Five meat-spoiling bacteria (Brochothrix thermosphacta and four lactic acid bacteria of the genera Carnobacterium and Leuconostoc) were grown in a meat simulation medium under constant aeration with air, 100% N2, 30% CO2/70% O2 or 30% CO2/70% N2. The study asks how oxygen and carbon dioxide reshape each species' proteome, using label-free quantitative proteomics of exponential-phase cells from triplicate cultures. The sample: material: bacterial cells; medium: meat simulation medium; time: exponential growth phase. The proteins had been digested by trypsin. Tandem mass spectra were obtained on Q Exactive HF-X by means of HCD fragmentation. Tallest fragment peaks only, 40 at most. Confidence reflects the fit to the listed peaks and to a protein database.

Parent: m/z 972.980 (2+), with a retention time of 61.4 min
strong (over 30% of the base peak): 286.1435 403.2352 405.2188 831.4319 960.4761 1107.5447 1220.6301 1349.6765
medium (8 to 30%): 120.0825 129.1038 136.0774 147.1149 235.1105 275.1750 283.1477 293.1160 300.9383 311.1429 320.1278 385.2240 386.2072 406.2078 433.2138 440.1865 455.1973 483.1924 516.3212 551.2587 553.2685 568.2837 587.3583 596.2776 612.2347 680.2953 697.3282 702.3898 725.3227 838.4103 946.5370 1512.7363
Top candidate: LGDFYELFEEDAIQGAK
Estimated confidence: 99%
Other candidates: none in contention
Modifications: none | Formula: C89H129N19O30 | Bond coverage: 13 of 16 | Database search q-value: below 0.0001 | Precursor neutral mass: 1943.945 Da | Residues the ladder does not order: L1-D3, G15-A16
Fragment matches: 1107.5447: y(10), 286.1435: b(3), 1220.6301: y(11), 960.4761: y(9), 1349.6765: y(12), 403.2352: y(4), 405.2188: a(4), 831.4319: y(8), 120.0825: immonium F, 275.1750: y(3), 587.3583: y(6), 1512.7363: y(13), 725.3227: b(6), 568.2837: a(5), 311.1429: FY internal, 320.1278: GDF internal, 702.3898: y(7), 283.1477: FY-CO internal, 440.1865: FYE internal, 293.1160: YE internal, 386.2072: y(4)-NH3, 516.3212: y(5), 433.2138: b(4), 136.0774: immonium Y, 147.1149: y(1), 596.2776: b(5), 838.4103: b(7), 385.2240: y(4)-H2O, 697.3282: a(6), 483.1924: GDFY internal, 129.1038: y(1)-H2O